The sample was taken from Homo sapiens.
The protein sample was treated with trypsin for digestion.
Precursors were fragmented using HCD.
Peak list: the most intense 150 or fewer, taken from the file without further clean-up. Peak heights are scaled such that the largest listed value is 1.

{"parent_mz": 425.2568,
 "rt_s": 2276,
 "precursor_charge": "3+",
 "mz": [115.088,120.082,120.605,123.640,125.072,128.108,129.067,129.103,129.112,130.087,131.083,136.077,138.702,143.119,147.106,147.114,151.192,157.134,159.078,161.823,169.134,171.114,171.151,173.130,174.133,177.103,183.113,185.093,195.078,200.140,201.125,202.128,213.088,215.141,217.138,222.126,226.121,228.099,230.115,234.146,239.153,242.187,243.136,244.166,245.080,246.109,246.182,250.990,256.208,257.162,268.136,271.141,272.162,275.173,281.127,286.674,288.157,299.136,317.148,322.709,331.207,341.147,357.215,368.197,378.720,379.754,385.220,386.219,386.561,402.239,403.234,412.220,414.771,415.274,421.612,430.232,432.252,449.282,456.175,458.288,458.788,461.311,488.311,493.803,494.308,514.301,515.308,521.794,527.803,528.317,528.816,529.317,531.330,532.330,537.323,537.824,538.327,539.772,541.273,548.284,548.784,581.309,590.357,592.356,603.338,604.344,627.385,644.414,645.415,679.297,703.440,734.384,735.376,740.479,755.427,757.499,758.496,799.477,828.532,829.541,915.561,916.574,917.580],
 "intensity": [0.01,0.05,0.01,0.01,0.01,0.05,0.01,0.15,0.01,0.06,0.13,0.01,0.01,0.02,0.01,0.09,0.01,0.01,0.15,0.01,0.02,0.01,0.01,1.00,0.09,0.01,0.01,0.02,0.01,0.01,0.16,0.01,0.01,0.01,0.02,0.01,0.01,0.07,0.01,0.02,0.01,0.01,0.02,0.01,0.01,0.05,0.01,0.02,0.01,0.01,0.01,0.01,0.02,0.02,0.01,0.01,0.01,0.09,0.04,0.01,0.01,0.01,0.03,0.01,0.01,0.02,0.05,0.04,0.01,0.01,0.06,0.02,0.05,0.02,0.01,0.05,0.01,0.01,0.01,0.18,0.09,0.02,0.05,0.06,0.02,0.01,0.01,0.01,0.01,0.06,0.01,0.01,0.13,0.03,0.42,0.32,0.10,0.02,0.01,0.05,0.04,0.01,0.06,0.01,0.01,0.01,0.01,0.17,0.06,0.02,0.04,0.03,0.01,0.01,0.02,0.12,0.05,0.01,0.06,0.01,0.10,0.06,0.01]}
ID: SISASALLKQQK (almost certain, 99%)
Mods: none; Monoisotopic mass: 1272.7402 Da; Precursor mass error: +6.6 ppm; Organism: Homo sapiens; Observed mass: 1272.749 Da
Assignments: y1-18 at 129.103; y1-17 at 130.087; int(SA-28) at 131.083; y1 at 147.114; int(SA) at 159.078; a2 at 173.130; a2 iso1 at 174.133; b2-18 at 183.113; b2 at 201.125; b2 iso1 at 202.128; int(SAS-18) at 228.099; int(ASA) at 230.115; int(LK) at 242.187; int(SAS) at 246.109; y2-18 at 257.162; int(ISA) at 272.162; y2 at 275.173; b3 at 288.157; int(SASA) at 317.148; y5^2 at 322.709; y3-18 at 385.220; y3 at 403.234; y7^2 at 414.771; y7^2 iso1 at 415.274; y8-18^2 at 449.282; y8^2 at 458.288; y8^2 iso1 at 458.788; y9^2 at 493.803; y9^2 iso1 at 494.308; y4-17 at 514.301; y10-18^2 at 528.317; y10-18^2 iso1 at 528.816; y10-18^2 iso2 at 529.317; y4 at 531.330; y4 iso1 at 532.330; y10^2 at 537.323; y10^2 iso1 at 537.824; y10^2 iso2 at 538.327; y5-17 at 627.385; y5 at 644.414; y5 iso1 at 645.415; y6 at 757.499; y6 iso1 at 758.496; y7 at 828.532; y7 iso1 at 829.541; y8 at 915.561